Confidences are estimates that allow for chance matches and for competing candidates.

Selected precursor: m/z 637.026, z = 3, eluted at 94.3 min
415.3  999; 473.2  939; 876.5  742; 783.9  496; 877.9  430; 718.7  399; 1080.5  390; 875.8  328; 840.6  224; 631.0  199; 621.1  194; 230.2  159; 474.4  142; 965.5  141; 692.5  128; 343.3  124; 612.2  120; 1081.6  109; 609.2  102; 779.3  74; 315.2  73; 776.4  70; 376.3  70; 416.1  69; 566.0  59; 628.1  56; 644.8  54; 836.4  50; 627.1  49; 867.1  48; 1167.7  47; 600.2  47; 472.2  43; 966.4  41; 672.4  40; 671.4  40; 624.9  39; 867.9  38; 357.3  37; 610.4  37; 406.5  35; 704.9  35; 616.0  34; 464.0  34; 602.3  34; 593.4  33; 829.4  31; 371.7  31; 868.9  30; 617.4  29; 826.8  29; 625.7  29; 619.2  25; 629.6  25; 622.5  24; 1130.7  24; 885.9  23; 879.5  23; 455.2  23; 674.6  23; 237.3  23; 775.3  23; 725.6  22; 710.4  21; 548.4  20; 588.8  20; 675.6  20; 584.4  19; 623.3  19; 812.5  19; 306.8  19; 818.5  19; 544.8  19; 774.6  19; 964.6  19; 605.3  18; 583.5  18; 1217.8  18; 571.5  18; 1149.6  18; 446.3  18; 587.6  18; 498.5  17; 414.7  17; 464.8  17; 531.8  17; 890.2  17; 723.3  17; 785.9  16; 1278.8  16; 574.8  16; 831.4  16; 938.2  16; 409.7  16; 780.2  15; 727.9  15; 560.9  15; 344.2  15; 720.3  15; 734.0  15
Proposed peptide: [+229.1629]-LMFASGEDSLRPK[+229.1629]
Confidence in the match: near certain
Calculated monoisotopic mass: 1908.0545 Da
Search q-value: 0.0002
Protein match: Smpdl3a protein (PAPYR_9755, A0ABQ8U7H0)
Protein positions: 307-319
Residues the ladder does not order: R11-P12
Peak labels: b1 343.3, y1 376.3, y5(2+) 415.3, y2 or y6(2+) 473.2, y8(2+) 566.0, a3 593.4, y9(2+) 609.2, y3-NH3 612.2, b3 621.1, y3 629.6, precursor-H2O(3+) 631.0, y10(2+) 644.8, b4 692.5, y11(2+) 718.7, y12(2+) 783.9, y5 829.4, b6 836.4, b7 965.5, b7+i 966.4, b8 1080.5, b8+i 1081.6, y8 1130.7, b9 1167.7

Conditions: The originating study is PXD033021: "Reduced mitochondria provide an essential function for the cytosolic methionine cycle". Sample from Paratrimastix pyriformis. Experimental condition: material: cells; tmt channels: differential centrifugation subcellular fractions (LOPIT). The protease used was trypsin. Mass spectrometer Orbitrap Fusion, fragmentation CID. Fragment tolerance: 0.5 m/z.